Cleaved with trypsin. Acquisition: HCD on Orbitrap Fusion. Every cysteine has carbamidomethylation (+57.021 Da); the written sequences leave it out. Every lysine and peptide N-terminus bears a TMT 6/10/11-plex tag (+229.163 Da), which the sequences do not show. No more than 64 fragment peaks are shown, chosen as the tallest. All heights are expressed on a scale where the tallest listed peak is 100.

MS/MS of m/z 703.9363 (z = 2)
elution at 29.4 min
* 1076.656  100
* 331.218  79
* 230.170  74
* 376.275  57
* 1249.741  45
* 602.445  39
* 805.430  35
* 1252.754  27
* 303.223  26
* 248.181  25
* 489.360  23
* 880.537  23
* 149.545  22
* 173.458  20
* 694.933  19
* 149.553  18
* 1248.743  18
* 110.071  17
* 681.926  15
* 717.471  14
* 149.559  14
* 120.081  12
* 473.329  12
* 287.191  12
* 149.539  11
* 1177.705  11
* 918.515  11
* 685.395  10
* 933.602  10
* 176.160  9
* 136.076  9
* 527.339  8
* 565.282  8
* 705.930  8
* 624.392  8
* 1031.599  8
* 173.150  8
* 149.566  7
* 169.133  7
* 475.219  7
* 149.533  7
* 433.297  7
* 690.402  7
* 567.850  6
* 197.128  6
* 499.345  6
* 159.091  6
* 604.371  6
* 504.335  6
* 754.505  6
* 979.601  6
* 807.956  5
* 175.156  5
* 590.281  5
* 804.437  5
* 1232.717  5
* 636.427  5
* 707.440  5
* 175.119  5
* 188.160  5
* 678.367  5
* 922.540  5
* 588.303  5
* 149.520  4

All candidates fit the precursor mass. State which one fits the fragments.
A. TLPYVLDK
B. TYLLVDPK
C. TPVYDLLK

Answer: C

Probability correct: 99%
What each peak is: 1076.656 = y7 | 331.218 = b1 | 230.170 = tag ion | 376.275 = y1 | 602.445 = y3 | 805.430 = b5 | 303.223 = a1 | 489.360 = y2 | 880.537 = y5 | 694.933 = p-H2O 2+ | 717.471 = y4 | 918.515 = b6 | 136.076 = immonium Y | 527.339 = b3 | 1031.599 = b7 | 169.133 = internal PV-CO | 475.219 = internal PVYD | 690.402 = b4 | 197.128 = internal PV | 499.345 = a3 | 979.601 = y6 | 588.303 = internal PVYDL